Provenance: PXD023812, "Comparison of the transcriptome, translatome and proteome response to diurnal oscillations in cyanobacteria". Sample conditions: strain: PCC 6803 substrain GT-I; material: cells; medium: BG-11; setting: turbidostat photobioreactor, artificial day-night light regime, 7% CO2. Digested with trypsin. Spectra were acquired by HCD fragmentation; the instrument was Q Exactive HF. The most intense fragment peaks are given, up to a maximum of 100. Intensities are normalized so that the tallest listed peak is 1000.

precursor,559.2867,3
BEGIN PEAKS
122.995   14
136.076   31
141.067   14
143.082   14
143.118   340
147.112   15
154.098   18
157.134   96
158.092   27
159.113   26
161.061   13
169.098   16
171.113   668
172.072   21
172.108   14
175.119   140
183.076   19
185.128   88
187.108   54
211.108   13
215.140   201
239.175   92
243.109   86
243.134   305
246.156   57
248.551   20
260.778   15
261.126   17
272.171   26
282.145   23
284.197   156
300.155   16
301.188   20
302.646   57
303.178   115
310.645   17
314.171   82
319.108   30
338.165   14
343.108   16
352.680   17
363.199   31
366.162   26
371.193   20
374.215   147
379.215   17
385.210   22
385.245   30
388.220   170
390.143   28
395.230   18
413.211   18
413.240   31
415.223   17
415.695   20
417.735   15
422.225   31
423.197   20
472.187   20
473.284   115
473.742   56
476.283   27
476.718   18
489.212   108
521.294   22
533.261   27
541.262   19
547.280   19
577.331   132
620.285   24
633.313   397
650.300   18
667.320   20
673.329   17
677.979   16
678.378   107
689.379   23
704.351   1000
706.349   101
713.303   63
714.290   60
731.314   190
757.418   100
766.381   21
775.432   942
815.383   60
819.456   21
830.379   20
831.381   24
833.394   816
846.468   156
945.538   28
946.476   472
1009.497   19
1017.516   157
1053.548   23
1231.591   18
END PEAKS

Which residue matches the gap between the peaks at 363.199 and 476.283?
The spacing of 113.084 matches leucine or isoleucine (L/I), whose residue mass is 113.084.

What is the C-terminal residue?
Arginine, written R.

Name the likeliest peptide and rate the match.
GNM[Oxidation]AVGGQVAPTTITSR
Est. probability: 99%
Close rivals: none in contention

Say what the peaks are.
mz,ion
175.12,y1
363.20,y3
476.28,y4
577.33,y5
678.38,y6
775.43,y7
388.22,y7++
846.47,y8
945.54,y9
172.07,b2
319.11,b3
390.14,b4
489.21,b5
731.31,b8
830.38,b9
158.09,y1-NH3
757.42,y7-H2O
379.22,y7-H2O++
415.22,y8-NH3++
472.19,b5-NH3
667.32,b8-CH4SO
713.30,b8-H2O
714.29,b8-NH3
766.38,b9-CH4SO
243.11,internal GGQ
282.15,internal PTT-H2O
300.16,internal PTT
371.19,internal APTT
Further peaks fit a co-eluting peptide: VALEAC[Carbamidomethyl]VQAR, 2+, precursor 558.79. Ions: b2 171.11, y2 246.16, b3 284.20, y3 374.22, b4 413.24, y4 473.28, y5 633.31, y6 704.35, y7 833.39, y8 946.48, y9 1017.52